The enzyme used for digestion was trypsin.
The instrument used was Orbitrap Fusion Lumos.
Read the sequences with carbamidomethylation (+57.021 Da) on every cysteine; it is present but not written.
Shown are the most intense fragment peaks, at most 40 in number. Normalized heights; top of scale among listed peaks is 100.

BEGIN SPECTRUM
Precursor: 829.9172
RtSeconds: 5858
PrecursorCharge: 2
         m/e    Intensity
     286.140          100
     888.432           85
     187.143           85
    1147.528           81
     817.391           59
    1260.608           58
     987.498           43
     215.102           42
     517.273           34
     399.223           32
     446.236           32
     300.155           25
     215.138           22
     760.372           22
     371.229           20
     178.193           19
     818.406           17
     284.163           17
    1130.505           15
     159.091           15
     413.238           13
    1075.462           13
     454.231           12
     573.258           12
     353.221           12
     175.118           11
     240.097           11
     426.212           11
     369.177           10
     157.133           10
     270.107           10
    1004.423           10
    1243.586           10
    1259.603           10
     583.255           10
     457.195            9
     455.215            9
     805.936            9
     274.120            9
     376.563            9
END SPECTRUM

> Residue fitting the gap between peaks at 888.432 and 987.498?
With a residue mass of 99.068, valine (V) matches the gap of 99.066.

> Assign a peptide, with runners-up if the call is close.
VDAILCVAGGWAGGNAK (confidence 99%)

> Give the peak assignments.
286.140	b3
888.432	y10
1147.528	y12
817.391	y9
1260.608	y13
987.498	y11
215.102	b2
517.273	y6
399.223	b4
446.236	y5
300.155	internal-DAI
760.372	y8
371.229	a4
1130.505	y12-NH3
159.091	immonium W
413.238	internal-DAIL
1243.586	y13-NH3
274.120	internal-LC

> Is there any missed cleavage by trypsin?
Missed cleavages: none.

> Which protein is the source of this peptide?
Dihydropteridine reductase (QDPR, P09417), residues 80 to 96.

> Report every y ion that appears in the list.
y5, y6, y8, y9, y10, y11, y12 and y13.